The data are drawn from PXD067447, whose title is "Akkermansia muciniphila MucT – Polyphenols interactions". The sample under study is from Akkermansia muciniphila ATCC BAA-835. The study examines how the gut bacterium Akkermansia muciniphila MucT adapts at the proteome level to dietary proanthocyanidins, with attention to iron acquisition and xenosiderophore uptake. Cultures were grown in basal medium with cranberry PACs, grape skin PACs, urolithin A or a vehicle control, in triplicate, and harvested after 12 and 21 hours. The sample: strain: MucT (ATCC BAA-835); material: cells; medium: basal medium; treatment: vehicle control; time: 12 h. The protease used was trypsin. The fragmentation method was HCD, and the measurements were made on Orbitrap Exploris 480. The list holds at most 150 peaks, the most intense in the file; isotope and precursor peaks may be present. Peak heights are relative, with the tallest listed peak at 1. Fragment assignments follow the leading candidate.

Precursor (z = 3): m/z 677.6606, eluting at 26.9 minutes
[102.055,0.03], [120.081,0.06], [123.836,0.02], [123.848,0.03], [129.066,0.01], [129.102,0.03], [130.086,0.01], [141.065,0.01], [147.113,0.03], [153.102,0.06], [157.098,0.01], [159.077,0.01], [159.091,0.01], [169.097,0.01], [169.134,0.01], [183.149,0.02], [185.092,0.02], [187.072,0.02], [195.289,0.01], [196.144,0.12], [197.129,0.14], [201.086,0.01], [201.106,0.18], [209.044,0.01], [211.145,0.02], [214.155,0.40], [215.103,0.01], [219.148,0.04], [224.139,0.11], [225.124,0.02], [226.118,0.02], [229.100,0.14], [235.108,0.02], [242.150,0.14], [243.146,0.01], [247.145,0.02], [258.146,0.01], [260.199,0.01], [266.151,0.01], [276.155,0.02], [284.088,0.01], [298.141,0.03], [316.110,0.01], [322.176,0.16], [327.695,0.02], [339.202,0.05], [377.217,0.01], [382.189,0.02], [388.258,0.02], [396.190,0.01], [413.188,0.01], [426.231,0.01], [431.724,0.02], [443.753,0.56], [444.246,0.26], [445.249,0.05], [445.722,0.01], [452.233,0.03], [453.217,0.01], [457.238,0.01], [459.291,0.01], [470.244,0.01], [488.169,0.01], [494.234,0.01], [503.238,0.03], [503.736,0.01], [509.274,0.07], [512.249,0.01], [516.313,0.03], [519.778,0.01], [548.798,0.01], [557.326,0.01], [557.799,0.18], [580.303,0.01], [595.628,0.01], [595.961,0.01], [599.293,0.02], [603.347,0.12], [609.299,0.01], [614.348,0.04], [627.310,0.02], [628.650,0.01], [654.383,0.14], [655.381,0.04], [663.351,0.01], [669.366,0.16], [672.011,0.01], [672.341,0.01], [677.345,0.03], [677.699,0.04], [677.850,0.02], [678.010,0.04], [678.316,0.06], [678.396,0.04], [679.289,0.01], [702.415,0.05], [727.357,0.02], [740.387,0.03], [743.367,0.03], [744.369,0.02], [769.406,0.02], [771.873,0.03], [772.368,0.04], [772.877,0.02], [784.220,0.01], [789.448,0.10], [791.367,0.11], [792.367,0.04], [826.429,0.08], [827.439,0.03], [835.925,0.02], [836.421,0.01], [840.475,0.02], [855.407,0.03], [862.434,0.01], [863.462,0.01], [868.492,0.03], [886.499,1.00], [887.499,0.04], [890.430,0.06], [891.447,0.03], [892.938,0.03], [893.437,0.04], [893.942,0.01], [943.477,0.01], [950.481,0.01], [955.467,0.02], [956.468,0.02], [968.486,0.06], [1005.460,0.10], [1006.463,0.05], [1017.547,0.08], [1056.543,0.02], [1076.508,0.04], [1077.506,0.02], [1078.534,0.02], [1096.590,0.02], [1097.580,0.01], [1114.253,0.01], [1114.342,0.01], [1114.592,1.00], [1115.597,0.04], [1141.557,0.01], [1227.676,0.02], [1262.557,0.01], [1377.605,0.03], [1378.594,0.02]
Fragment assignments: 444.246 y4 | 654.383 y6 | 791.367 b7 | 1005.460 b9 | 826.429 y8 | 890.430 b8 | 120.081 imm. F | 1006.463 b9 isotope | 445.249 y4 isotope | 655.381 y6 isotope | 792.367 b7 isotope | 1076.508 b10 | 827.439 y8 isotope | 129.102 y1-H2O | 102.055 imm. E | 147.113 y1 | 1377.605 b13 | 503.238 b9²⁺ | 1077.506 b10 isotope | 769.406 y7 | 235.108 a2 | 276.155 y2 | 955.467 y9 | 327.695 y6²⁺ | 956.468 y9 isotope | 258.146 y2-H2O | 494.234 b9-H2O²⁺ | 1141.557 y11 | 396.190 b7²⁺ | 557.326 y5 | 503.736 b9²⁺ isotope | 1262.557 b12 | 130.086 y1-NH3 | 426.231 y4-H2O | 445.722 b8²⁺
Putative peptide: DFSRGDLVDAEGDPIPAEK
Estimated probability: 99%
Mods: none | Monoisotopic mass: 2029.9593 Da | Mass error: +0.3 ppm | Matched intensity: 18% | Backbone bonds with an ion: 11 of 18 | Residues whose order the peaks leave open: D1-L7, P16-A17
Probably mixed in: QLPMPSVSGAQIK [z=2] - 242.150 b2 | 260.199 y2 | 339.202 b3 | 388.258 y3 | 459.291 y4 | 470.244 b4 | 516.313 y5 | 603.347 y6 | 702.415 y7 | 789.448 y8 | 886.499 y9 | 968.486 b10 | 1017.547 y10 | 1114.592 y11 | 1227.676 y12